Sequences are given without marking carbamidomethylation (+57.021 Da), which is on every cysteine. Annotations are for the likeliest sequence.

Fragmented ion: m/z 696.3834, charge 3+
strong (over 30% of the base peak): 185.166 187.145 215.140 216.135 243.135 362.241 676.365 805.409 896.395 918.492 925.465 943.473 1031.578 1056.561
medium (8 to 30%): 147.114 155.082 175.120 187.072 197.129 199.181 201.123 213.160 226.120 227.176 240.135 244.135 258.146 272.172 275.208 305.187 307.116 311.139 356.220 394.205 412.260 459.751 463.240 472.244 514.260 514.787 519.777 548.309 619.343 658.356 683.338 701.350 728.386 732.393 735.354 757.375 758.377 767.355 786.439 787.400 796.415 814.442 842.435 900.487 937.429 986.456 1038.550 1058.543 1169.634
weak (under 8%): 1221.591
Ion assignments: y1 147.11; y2 275.21; y3 362.24; y5 548.31; y6 619.34; y7 676.37; y8 805.41; y9 918.49; y9^2 459.75; y10 1031.58; b2 243.14; b3 356.22; b6 728.39; b7 842.44; b8 943.47; b8^2 472.24; b9 1056.56; b10 1169.63; y7-H2O 658.36; y8-H2O 787.40; y8-H2O^2 394.21; y9-H2O 900.49; b8-H2O 925.47; b8-H2O^2 463.24; b9-H2O 1038.55; b9-H2O^2 519.78; a2 215.14; int. EG 187.07; int. II-CO 199.18; int. SK 216.14; int. II 227.18; int. KE-H2O 240.14; int. KE 258.15
Top candidate: IEIDKENTIIIEGAGESKK
Confidence: 99%
Alternative assignments: none
Mods: none
Molecular formula: C90H155N23O33
Theoretical neutral mass: 2086.1158 Da
Precursor mass error: +6.0 ppm
Matched intensity: 65%
Bond coverage: 14 of 18
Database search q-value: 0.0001

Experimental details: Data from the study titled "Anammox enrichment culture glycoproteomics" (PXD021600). Organisms in this study: Candidatus Kuenenia stuttgartensis and Candidatus Brocadia sapporoensis. Recorded for this sample: material: enrichment culture biomass. Protease used: trypsin. Note that the data were acquired on Q Exactive with HCD fragmentation.